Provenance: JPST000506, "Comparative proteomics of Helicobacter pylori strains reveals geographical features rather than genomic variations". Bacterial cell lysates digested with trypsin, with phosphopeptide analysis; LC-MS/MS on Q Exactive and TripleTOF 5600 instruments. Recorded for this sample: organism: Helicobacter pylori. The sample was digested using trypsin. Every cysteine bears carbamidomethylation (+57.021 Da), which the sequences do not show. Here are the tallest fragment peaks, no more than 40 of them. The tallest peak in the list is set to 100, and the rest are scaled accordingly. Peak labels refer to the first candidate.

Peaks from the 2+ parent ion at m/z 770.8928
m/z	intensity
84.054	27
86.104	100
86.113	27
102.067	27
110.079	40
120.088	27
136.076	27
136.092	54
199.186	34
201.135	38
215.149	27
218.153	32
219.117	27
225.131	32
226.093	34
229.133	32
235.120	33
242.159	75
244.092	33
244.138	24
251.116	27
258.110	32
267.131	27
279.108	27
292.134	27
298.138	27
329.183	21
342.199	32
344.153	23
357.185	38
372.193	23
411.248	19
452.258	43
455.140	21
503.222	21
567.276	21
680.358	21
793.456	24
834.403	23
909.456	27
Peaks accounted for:
218.15 → y2 +AK
452.26 → y4 +SF
567.28 → y5 +D
680.36 → y6 +L
793.46 → y7 +L
242.16 → b2 +LQ
357.19 → b3 +D
225.13 → b2-NH3
503.22 → b4-NH3
329.18 → a3
136.08 → Imm-Y
Candidates:
- LQDYIDLLDSFAK - high
Elemental formula: C71H109N15O23
Mass error: -7.2 ppm
Explained intensity: 28%
Bond coverage: 7 of 12
Observed mass: 1539.771 Da